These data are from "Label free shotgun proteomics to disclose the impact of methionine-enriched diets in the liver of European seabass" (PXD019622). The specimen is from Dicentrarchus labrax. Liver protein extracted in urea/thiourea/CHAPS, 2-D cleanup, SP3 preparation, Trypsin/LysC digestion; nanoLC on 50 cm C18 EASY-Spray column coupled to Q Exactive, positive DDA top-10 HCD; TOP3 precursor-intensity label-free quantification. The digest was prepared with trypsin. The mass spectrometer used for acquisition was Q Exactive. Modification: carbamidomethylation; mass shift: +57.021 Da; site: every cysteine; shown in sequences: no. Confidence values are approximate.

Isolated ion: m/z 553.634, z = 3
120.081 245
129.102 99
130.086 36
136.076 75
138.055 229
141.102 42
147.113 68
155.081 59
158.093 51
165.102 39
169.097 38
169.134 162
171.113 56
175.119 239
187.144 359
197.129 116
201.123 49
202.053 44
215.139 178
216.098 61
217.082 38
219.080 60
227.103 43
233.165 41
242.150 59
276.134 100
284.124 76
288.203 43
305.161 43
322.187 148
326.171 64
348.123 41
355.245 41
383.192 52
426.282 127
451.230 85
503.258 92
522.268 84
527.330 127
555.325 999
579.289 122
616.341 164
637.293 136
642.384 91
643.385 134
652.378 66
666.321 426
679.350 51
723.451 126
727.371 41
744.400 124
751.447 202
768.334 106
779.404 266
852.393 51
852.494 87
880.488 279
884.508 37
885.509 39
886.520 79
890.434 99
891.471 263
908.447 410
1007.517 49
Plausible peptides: {"RVVAEPVELSQEFR": 0.99}
Theoretical neutral mass: 1657.8788 Da | Intensity explained: 59% | Bond coverage: 11 of 13 | Precursor neutral mass: 1657.880 Da | Order not shown by the fragments: R1-V3
Interpreted peaks: {"120.081": "b2-NH3(2+)", "158.093": "y1-NH3", "169.134": "int PV-CO", "171.113": "int VA", "175.119": "y1", "197.129": "int PV", "201.123": "int LS", "216.098": "int SQ", "227.103": "int EP", "305.161": "y2-NH3", "322.187": "y2", "326.171": "int EPV", "355.245": "b3", "426.282": "b4", "451.230": "y3", "527.330": "a5", "555.325": "b5", "579.289": "y4", "652.378": "b6", "666.321": "y5", "723.451": "a7", "751.447": "b7", "779.404": "y6", "852.494": "a8", "880.488": "b8", "890.434": "y7-H2O", "908.447": "y7", "1007.517": "y8"}